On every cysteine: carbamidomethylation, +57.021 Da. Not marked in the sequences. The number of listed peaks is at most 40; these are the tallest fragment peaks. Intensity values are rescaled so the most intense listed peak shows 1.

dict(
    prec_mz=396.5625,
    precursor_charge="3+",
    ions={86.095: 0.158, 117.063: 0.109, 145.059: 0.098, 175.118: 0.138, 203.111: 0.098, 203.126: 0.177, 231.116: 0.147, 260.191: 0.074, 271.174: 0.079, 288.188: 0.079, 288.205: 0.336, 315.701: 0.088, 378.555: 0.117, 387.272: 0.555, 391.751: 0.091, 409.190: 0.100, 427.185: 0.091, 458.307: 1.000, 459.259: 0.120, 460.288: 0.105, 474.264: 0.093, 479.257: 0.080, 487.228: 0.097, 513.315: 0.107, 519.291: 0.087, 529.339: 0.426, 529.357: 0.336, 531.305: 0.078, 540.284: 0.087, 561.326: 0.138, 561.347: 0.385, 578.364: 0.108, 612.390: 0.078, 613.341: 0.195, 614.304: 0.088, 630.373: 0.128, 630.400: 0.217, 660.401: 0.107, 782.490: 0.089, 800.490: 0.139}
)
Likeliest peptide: GSSGVGLTAAVLR (prob. 99%)
Elemental formula: C50H90N16O17
Calculated monoisotopic mass: 1186.6670 Da
Precursor error: -1.1 ppm
Share of listed intensity explained: 55%
Bonds covered: 8 of 12
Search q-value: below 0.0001
Source protein: DNA replication licensing factor MCM7 (MCM7, P33993)
Position in protein: 408-420
Species: Homo sapiens
Fragment assignments: Imm-L/I = 86.095, b2 = 145.059, y1 = 175.118, y2-17 = 271.174, y2 = 288.205, y6^2 = 315.701, y3 = 387.272, y8-18^2 = 391.751, b6-18 = 427.185, y4 = 458.307, y11-18^2 = 513.315, y5 = 529.339, b7-18 = 540.284, y6-18 = 612.390, y6 = 630.400, y8-18 = 782.490, y8 = 800.490

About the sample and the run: Sample species: Homo sapiens. Recorded for this sample: material: induced pluripotent stem cells; strain: 32R1-P32. Proteins were cut into peptides with trypsin. Instrument used: TripleTOF 5600.